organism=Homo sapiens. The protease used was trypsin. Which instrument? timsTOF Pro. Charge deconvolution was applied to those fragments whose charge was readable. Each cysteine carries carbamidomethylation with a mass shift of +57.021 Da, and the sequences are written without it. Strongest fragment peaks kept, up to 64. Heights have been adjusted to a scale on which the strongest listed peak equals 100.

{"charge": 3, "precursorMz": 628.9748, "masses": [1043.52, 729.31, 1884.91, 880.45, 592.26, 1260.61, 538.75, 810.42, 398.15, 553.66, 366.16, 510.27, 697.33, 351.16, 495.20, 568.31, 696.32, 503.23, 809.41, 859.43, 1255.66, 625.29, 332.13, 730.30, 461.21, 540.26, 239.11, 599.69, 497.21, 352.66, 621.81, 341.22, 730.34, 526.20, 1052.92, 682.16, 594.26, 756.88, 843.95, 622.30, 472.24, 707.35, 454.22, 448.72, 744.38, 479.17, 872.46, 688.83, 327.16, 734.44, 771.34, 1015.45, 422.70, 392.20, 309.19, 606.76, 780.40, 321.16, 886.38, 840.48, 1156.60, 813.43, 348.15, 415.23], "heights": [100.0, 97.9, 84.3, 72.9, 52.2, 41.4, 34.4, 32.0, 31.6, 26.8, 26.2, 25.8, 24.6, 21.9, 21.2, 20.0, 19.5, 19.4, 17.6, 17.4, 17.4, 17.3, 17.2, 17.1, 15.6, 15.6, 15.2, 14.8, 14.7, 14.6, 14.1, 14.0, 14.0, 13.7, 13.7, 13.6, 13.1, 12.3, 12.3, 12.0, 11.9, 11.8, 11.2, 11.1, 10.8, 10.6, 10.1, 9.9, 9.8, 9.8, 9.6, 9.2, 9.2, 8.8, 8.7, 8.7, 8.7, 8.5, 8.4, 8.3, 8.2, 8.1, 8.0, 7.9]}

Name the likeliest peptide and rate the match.
HEMPPHIYAIADTAYR
Assignment confidence: confident, 99%
Other possibilities: none

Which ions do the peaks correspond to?
1043.52 is y9, 729.31 is b6, 1884.91 is prec, 880.45 is y8, 592.26 is b5, 1260.61 is b11, 538.75 is b9(2+), 398.15 is b3, 510.27 is y4, 495.20 is b4, 696.32 is y6, 503.23 is b8(2+), 809.41 is y7, 625.29 is y5, 239.11 is a2, 621.81 is b11-H2O(2+), 744.38 is y13(2+), 1156.60 is y10

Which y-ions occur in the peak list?
y4, y5, y6, y7, y8, y9, y10 and y13.

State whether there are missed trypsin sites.
None present.